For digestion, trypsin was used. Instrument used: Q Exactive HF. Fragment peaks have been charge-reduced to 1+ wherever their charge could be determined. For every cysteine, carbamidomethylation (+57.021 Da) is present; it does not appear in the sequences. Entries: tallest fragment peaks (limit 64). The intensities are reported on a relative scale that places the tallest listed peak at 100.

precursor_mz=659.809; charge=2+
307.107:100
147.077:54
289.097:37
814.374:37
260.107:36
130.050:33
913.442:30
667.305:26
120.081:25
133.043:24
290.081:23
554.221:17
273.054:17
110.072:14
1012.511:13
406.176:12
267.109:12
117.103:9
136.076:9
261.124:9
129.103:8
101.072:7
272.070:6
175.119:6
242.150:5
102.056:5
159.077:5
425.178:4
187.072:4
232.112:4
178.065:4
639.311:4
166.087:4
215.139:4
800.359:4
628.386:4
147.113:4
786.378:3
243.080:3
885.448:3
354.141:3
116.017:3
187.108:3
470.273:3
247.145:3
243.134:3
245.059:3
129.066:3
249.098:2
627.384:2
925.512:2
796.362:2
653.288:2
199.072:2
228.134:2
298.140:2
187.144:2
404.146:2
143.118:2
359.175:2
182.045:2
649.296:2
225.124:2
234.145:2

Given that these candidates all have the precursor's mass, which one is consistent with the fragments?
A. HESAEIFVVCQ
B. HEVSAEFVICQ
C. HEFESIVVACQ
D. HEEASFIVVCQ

A (HESAEIFVVCQ). b and y ions that find a matching peak: 11 for A, 6 for B, 4 for C and 8 for D.

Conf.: high, 99%
Assigned peaks: 147.077 y1; 307.107 y2; 406.176 y3; 267.109 b2; 354.141 b3; 425.178 b4; 554.221 b5; 667.305 b6; 814.374 b7; 913.442 b8; 1012.511 b9; 129.066 y1-H2O; 130.050 y1-NH3; 289.097 y2-H2O; 290.081 y2-NH3; 249.098 b2-H2O; 649.296 b6-H2O; 796.362 b7-H2O; 639.311 a6; 786.378 a7; 885.448 a8; 159.077 int. SA; 215.139 int. EI-CO; 225.124 int. EI-H2O; 232.112 int. VC-CO; 243.134 int. EI; 247.145 int. FV; 260.107 int. VC; 359.175 int. VVC; 101.072 immonium Q; 102.056 immonium E; 110.072 immonium H; 120.081 immonium F; 133.043 immonium C(cam)